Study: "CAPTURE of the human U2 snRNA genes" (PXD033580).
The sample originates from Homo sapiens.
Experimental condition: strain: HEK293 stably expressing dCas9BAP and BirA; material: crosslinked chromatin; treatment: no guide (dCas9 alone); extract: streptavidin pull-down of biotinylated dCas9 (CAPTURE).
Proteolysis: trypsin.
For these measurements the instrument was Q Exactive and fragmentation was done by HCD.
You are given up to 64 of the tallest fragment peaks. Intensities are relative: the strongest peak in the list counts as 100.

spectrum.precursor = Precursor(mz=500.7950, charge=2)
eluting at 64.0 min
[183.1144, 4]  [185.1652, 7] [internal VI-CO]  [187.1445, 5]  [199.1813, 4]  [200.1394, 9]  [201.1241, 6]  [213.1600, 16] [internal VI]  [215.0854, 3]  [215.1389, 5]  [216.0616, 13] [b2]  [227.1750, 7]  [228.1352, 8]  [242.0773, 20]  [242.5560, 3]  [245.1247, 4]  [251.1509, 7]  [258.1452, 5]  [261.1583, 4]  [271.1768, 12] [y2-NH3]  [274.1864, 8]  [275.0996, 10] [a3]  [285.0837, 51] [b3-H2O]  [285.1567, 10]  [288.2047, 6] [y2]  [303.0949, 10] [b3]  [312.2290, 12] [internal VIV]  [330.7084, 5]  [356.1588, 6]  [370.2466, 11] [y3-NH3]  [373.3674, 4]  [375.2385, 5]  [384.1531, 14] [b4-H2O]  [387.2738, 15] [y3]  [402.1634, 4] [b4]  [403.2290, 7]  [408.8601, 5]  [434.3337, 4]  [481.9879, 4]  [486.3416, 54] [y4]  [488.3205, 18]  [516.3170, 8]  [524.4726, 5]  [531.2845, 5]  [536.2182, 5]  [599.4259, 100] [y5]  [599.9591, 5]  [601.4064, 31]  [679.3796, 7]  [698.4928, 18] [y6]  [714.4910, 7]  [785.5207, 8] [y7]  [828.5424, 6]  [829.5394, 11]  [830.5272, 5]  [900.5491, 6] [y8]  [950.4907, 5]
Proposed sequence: (carb)-GDSVIVVLR [90%]
Mass error: +4.1 ppm; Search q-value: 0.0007; From protein: Small nuclear ribonucleoprotein Sm D2 (SNRPD2, P62316); Position in protein: 103-111; Neutral mass: 999.575 Da